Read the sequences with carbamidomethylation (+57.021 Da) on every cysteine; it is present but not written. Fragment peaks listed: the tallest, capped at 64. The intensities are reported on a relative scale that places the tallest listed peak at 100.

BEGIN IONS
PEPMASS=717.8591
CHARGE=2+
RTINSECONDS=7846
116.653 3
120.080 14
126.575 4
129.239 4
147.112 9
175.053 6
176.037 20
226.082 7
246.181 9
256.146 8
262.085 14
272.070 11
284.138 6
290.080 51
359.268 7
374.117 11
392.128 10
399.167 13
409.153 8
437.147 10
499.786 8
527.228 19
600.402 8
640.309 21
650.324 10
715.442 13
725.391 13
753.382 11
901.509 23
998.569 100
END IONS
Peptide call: [+27.9949]-M[+15.9949]NFPWDQLLVK
Match confidence: very likely
Modified residues: formylation on the N-terminus and oxidation on M1
Formula: C67H99N15O18S
Calculated monoisotopic mass: 1433.7013 Da
Precursor error: +1.6 ppm
Matched intensity: 84%
Species: Staphylococcus aureus
Measured neutral mass: 1433.704 Da
Ion assignments: 120.080 immonium F, 147.112 y1, 176.037 b1, 226.082 b2-64, 246.181 y2, 256.146 PW-28 internal, 262.085 a2, 272.070 b2-18, 284.138 PW internal, 290.080 b2, 359.268 y3, 399.167 PWD internal, 409.153 a3, 437.147 b3, 499.786 y8(2+), 527.228 PWDQ internal, 600.402 y5, 640.309 PWDQL internal, 715.442 y6, 901.509 y7, 998.569 y8

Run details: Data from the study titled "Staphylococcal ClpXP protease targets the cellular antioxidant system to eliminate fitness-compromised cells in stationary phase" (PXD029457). Organism of origin: Staphylococcus aureus. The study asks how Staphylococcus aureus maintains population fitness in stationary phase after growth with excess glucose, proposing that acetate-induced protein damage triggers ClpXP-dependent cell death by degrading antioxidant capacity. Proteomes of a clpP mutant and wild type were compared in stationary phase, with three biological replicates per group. Proteins were digested with trypsin. The spectra were recorded on Orbitrap Fusion Lumos.